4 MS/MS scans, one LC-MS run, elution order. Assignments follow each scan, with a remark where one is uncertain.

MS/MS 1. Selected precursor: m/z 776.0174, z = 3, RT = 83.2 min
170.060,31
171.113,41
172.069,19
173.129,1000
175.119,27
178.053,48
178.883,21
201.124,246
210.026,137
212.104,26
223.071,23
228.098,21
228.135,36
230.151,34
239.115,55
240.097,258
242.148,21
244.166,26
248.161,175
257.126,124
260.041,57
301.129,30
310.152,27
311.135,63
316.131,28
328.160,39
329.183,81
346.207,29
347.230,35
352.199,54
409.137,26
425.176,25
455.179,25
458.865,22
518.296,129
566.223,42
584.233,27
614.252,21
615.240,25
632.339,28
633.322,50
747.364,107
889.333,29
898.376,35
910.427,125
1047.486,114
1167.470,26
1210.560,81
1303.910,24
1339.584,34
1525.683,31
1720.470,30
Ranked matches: unassigned

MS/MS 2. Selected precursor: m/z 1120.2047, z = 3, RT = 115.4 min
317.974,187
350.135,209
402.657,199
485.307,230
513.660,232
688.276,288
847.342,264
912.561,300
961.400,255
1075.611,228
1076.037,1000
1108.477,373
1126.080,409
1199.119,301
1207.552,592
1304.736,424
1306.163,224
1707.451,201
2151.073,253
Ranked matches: no peptide assigned

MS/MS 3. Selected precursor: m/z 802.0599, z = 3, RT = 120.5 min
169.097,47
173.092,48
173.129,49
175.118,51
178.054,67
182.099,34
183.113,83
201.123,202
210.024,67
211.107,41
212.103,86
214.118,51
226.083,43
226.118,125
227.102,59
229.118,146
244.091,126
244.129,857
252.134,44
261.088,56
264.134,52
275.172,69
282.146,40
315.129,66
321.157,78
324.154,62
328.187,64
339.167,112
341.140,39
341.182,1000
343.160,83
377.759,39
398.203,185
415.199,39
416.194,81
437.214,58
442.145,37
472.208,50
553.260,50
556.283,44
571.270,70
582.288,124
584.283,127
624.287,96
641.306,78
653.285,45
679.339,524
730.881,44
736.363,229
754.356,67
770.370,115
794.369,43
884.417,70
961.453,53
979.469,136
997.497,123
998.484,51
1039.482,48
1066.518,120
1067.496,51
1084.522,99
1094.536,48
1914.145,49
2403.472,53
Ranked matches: unknown

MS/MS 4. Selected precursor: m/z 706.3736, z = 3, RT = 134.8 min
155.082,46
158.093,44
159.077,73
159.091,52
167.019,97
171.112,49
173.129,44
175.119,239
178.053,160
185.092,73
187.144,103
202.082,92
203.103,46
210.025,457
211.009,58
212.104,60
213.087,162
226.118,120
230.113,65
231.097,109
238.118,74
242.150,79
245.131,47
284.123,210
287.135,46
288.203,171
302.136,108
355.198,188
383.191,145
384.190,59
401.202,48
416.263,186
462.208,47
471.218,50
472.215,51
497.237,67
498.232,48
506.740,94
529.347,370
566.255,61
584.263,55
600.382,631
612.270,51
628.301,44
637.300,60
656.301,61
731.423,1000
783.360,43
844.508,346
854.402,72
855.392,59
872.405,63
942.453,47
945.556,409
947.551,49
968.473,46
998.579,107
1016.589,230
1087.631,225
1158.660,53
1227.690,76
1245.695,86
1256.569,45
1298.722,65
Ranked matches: no peptide assigned

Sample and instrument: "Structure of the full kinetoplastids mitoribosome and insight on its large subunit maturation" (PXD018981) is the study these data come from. The study covers Leishmania tarentolae and Trypanosoma cruzi cruzi. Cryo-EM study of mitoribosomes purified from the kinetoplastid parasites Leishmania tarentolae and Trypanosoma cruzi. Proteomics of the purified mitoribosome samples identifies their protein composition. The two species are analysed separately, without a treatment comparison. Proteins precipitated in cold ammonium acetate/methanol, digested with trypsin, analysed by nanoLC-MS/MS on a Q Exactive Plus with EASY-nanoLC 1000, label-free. Peptides were produced with trypsin as the protease. Fragmentation was done with HCD.